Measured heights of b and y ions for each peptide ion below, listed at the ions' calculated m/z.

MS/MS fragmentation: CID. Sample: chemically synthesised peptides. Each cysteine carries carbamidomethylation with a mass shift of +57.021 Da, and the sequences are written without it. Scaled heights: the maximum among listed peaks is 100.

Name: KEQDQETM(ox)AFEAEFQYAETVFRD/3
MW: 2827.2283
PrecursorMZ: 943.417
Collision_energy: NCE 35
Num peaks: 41
290.146 7 y2
437.214 37 y3
501.230 3 b4
536.283 17 y4
612.764 3 b10(2+)
629.289 3 b5
637.330 34 y5
638.304 14 y10(2+)
677.285 10 b11(2+)
702.825 3 y11(2+)
712.804 20 b12(2+)
738.344 2 y12(2+)
758.332 5 b6
766.373 27 y6
777.325 32 b13(2+)
837.410 31 y7
850.859 37 b14(2+)
859.379 3 b7
911.918 15 y15(2+)
914.888 66 b15(2+)
996.420 54 b16(2+)
1000.473 31 y8
1006.415 5 b8
1031.939 56 b17(2+)
1035.959 2 y17(2+)
1077.452 5 b9
1096.460 69 b18(2+)
1100.481 2 y18(2+)
1128.532 15 y9
1146.984 46 b19(2+)
1164.510 3 y19(2+)
1196.518 100 b20(2+)
1224.520 5 b10
1270.052 71 b21(2+)
1275.600 12 y10
1353.563 7 b11
1404.643 3 y11
1424.600 3 b12
1475.680 2 y12
1553.642 3 b13
1700.711 2 b14

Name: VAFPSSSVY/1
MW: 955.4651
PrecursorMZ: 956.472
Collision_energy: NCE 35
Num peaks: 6
502.266 3 b5
589.298 8 b6
639.298 100 y6
676.330 19 b7
775.398 77 b8
786.367 67 y7

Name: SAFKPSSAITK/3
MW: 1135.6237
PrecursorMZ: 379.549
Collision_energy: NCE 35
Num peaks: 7
159.076 10 b2
361.245 3 y3
416.250 3 y8(2+)
432.282 1 y4
489.785 100 y9(2+)
525.303 7 y10(2+)
703.398 8 y7

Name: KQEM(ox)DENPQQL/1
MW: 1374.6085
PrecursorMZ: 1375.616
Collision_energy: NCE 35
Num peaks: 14
485.272 15 y4
533.239 3 b4
599.315 10 y5
648.266 26 b5
728.357 5 y6
777.308 27 b6
843.384 3 y7
891.351 98 b7
988.404 17 b8
990.420 6 y8
1116.463 55 b9
1119.462 7 y9
1244.521 100 b10
1247.521 16 y10

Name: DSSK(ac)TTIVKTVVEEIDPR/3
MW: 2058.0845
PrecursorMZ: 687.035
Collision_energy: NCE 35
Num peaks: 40
272.172 64 y2
379.688 1 y6(2+)
387.199 12 y3
388.195 1 b7(2+)
429.222 11 y7(2+)
460.204 2 b4
478.756 1 y8(2+)
500.283 13 y4
501.777 4 b9(2+)
529.280 2 y9(2+)
552.301 13 b10(2+)
561.251 3 b5
593.327 20 y10(2+)
601.835 41 b11(2+)
629.325 24 y5
642.862 23 y11(2+)
651.369 24 b12(2+)
662.299 4 b6
699.404 3 y12(2+)
715.891 10 b13(2+)
749.927 9 y13(2+)
758.368 34 y6
775.383 5 b7
780.412 36 b14(2+)
800.451 18 y14(2+)
836.954 42 b15(2+)
857.436 100 y7
874.452 9 b8
885.504 21 y15(2+)
894.467 83 b16(2+)
929.020 12 y16(2+)
942.994 3 b17(2+)
956.505 5 y8
972.536 1 y17(2+)
1002.547 2 b9
1057.552 3 y9
1103.594 5 b10
1202.663 14 b11
1301.731 7 b12
1430.774 2 b13

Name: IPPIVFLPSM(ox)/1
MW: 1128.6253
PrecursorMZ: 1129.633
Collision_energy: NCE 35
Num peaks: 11
350.138 3 y3
463.222 4 y4
520.349 3 b5
610.291 2 y5
667.418 31 b6
709.359 2 y6
780.502 100 b7
877.555 3 b8
919.496 3 y8
964.587 4 b9
1016.549 4 y9

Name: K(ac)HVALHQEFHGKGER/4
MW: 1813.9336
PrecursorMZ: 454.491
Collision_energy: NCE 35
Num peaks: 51
154.589 2 b2(2+)
175.119 10 y1
181.095 1 y3(2+)
182.771 1 y5(3+)
228.458 4 y6(3+)
239.642 2 b4(2+)
243.478 1 b6(3+)
245.143 1 y4(2+)
273.653 22 y5(2+)
277.480 2 y7(3+)
286.164 5 b7(3+)
296.184 2 b5(2+)
304.162 2 y2
308.172 44 b2
329.179 1 b8(3+)
342.183 16 y6(2+)
361.183 26 y3
363.181 5 y9(3+)
364.714 28 b6(2+)
378.201 3 b9(3+)
407.240 13 b3
408.867 55 y10(3+)
415.717 29 y7(2+)
423.888 17 b10(3+)
428.743 25 b7(2+)
442.895 39 b11(3+)
446.562 32 y11(3+)
470.241 27 y12(3+)
478.277 9 b4
480.238 19 y8(2+)
485.593 22 b12(3+)
489.278 10 y4
493.264 24 b8(2+)
503.264 100 y13(3+)
544.268 30 y9(2+)
546.299 45 y5
547.615 16 b14(3+)
548.950 57 y14(3+)
566.799 11 b9(2+)
591.361 33 b5
612.797 13 y10(2+)
635.328 12 b10(2+)
663.839 3 b11(2+)
669.339 5 y11(2+)
683.358 4 y6
704.858 12 y12(2+)
727.886 2 b12(2+)
728.420 8 b6
754.392 6 y13(2+)
830.427 1 y7
1132.590 2 b9

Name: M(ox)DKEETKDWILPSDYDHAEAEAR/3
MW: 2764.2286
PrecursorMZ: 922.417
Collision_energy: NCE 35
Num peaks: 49
375.199 2 y3
392.191 5 y7(2+)
446.236 9 y4
497.213 2 b8(2+)
520.207 4 b4
531.236 8 y9(2+)
575.278 6 y5
588.749 6 y10(2+)
590.253 5 b9(2+)
632.265 16 y11(2+)
646.315 16 y6
646.795 13 b10(2+)
649.250 11 b5
680.792 100 y12(2+)
703.337 28 b11(2+)
737.334 38 y13(2+)
750.297 7 b6
751.863 5 b12(2+)
783.374 30 y7
793.876 6 y14(2+)
795.379 2 b13(2+)
852.893 11 b14(2+)
878.392 9 b7
886.916 22 y15(2+)
898.401 12 y8
934.425 2 b15(2+)
944.429 5 y16(2+)
991.938 5 b16(2+)
993.419 10 b8
1008.477 4 y17(2+)
1059.000 3 y18(2+)
1060.468 8 b17(2+)
1061.465 20 y9
1095.986 3 b18(2+)
1123.522 8 y19(2+)
1160.507 4 b19(2+)
1176.492 9 y10
1179.499 5 b9
1188.043 11 y20(2+)
1196.026 4 b20(2+)
1252.090 4 y21(2+)
1260.547 30 b21(2+)
1263.524 11 y11
1292.583 13 b10
1296.066 2 b22(2+)
1360.576 91 y12
1405.667 32 b11
1473.661 13 y13
1502.720 2 b12

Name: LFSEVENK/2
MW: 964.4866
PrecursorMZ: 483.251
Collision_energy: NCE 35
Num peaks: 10
261.160 33 b2
348.192 2 b3
390.198 5 y3
426.709 5 y7(2+)
477.234 1 b4
489.267 4 y4
576.303 2 b5
618.309 5 y5
705.341 100 y6
852.410 5 y7

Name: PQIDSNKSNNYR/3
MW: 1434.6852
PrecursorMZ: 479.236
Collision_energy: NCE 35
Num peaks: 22
226.119 21 b2
226.616 2 y3(2+)
327.154 2 y5(2+)
338.182 2 y2
339.203 5 b3
391.201 4 y6(2+)
435.719 2 b8(2+)
448.223 2 y7(2+)
452.225 3 y3
454.230 10 b4
491.739 16 y8(2+)
492.741 9 b9(2+)
541.262 3 b5
549.252 17 y9(2+)
549.762 9 b10(2+)
566.268 8 y4
605.794 100 y10(2+)
653.300 22 y5
655.305 3 b6
669.823 23 y11(2+)
781.395 1 y6
783.400 2 b7

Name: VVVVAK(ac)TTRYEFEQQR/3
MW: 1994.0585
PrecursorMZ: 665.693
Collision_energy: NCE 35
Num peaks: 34
199.144 3 b2
298.213 5 b3
303.178 3 y2
354.177 3 y5(2+)
397.281 3 b4
418.698 1 y6(2+)
431.236 6 y3
468.318 2 b5
498.814 6 b9(2+)
500.230 4 y7(2+)
560.279 9 y4
578.281 10 y8(2+)
580.345 9 b10(2+)
628.805 8 y9(2+)
638.424 5 b6
644.867 11 b11(2+)
679.328 8 y10(2+)
707.347 21 y5
718.401 9 b12(2+)
739.471 2 b7
764.381 12 y11(2+)
782.922 9 b13(2+)
799.900 12 y12(2+)
836.390 7 y6
840.519 4 b8
846.951 3 b14(2+)
849.434 37 y13(2+)
898.968 100 y14(2+)
910.981 4 b15(2+)
948.502 2 y15(2+)
996.620 12 b9
999.453 14 y7
1159.683 2 b10
1288.726 3 b11

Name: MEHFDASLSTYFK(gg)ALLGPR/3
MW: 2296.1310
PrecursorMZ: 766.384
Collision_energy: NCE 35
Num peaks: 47
261.090 4 b2
272.172 12 y2
273.112 3 b4(2+)
313.703 4 y6(2+)
329.193 87 y3
330.626 15 b5(2+)
398.149 12 b3
409.661 3 b7(2+)
434.772 8 y7(2+)
442.277 51 y4
466.203 3 b8(2+)
508.306 31 y8(2+)
509.719 4 b9(2+)
545.218 8 b4
555.361 41 y5
560.242 3 b10(2+)
589.838 17 y9(2+)
626.398 73 y6
640.362 9 y10(2+)
641.774 8 b11(2+)
660.245 13 b5
683.878 8 y11(2+)
715.308 7 b12(2+)
731.282 25 b6
740.420 12 y12(2+)
783.936 3 y13(2+)
818.314 13 b7
819.454 13 y14(2+)
836.377 17 b13(2+)
868.536 36 y7
871.896 11 b14(2+)
876.968 29 y15(2+)
928.438 17 b15(2+)
931.398 20 b8
950.502 35 y16(2+)
984.980 100 b16(2+)
1013.491 21 b17(2+)
1015.605 43 y8
1018.430 33 b9
1062.017 1 b18(2+)
1083.553 15 y18(2+)
1119.478 8 b10
1178.668 11 y9
1279.716 3 y10
1282.541 13 b11
1366.748 3 y11
1429.609 13 b12

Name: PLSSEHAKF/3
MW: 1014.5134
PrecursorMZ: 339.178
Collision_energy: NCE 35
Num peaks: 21
166.086 16 y1
183.113 36 y3(2+)
211.144 18 b2
251.642 20 y4(2+)
294.181 4 y2
298.176 4 b3
316.164 5 y5(2+)
326.158 19 b6(2+)
359.680 6 y6(2+)
361.677 4 b7(2+)
365.218 15 y3
385.208 6 b4
403.196 100 y7(2+)
425.725 17 b8(2+)
459.738 77 y8(2+)
502.277 7 y4
514.251 6 b5
631.320 3 y5
651.310 1 b6
718.352 4 y6
722.347 1 b7